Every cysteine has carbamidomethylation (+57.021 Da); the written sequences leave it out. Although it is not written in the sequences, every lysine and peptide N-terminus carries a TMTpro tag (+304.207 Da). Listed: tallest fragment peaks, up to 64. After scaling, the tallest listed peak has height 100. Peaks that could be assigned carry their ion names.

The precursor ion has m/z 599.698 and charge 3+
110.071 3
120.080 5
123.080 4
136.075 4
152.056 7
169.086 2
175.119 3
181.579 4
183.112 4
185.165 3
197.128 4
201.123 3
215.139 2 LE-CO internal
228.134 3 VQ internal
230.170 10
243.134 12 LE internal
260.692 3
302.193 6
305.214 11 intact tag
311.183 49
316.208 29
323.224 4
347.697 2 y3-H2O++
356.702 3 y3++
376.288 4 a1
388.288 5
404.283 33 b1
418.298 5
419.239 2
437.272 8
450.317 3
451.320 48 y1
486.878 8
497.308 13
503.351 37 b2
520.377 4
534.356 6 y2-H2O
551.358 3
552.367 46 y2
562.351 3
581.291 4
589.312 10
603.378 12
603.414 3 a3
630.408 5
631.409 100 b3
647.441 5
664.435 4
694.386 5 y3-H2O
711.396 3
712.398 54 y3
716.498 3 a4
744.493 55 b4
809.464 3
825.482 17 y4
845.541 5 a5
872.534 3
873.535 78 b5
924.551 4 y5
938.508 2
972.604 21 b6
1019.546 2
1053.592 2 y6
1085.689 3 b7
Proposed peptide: VVQLEVLCTK
Probability: 99%
Alternative assignments: none
Formula: C68[13C]14H143N15[15N]4O22S
Bonds covered: 9 of 9
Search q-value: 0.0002

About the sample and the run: Species: Mus musculus. Experimental condition: material: chondrocytes; extract: phosphopeptide enriched (Fe-NTA); fraction: 03. Digestion protease: trypsin. Spectra were acquired on Orbitrap Fusion Lumos.